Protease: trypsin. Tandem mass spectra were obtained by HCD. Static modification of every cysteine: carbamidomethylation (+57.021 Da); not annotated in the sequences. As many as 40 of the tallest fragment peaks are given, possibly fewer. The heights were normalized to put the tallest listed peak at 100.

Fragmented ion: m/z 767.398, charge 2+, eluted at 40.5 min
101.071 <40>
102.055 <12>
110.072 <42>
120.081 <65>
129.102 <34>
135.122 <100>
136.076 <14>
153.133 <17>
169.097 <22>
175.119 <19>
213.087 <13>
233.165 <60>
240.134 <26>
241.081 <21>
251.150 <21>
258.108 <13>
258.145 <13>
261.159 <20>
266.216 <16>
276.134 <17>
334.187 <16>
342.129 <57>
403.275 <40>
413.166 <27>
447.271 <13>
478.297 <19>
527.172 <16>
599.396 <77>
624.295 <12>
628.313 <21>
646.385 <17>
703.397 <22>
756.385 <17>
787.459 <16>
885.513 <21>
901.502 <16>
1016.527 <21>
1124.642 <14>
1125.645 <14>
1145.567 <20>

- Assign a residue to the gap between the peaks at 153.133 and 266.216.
  Observed 113.083, residue mass 113.084, matched to leucine or isoleucine (L/I).

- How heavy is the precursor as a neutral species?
  Result 1532.781 Da; calc: (m/z − 1.00728) × 2.

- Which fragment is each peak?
  153.133 → y1 +K(+6)
266.216 → y2 +L
403.275 → y3 +H
599.396 → y5 +PV
787.459 → y7 +GM
901.502 → y8 +N
1016.527 → y9 +D
1145.567 → y10 +E
261.159 → b2 +LF
135.122 → y1-H2O
628.313 → y11-H2O 2+
233.165 → a2
251.150 → int(HL)
258.108 → int(QE)
276.134 → int(FQ)
334.187 → int(PVH)
447.271 → int(PVHL)
101.071 → imm Q
102.055 → imm E
110.072 → imm H
120.081 → imm F

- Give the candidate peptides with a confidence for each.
  - LFQEDNGMPVHLK(+6), probability 0.99

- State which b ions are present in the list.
  b2.

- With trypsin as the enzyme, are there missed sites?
  Missed cleavages: none.

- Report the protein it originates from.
  Cytochrome c oxidase subunit 7A2, mitochondrial (Cox7a2, P48771), residues 34 to 46.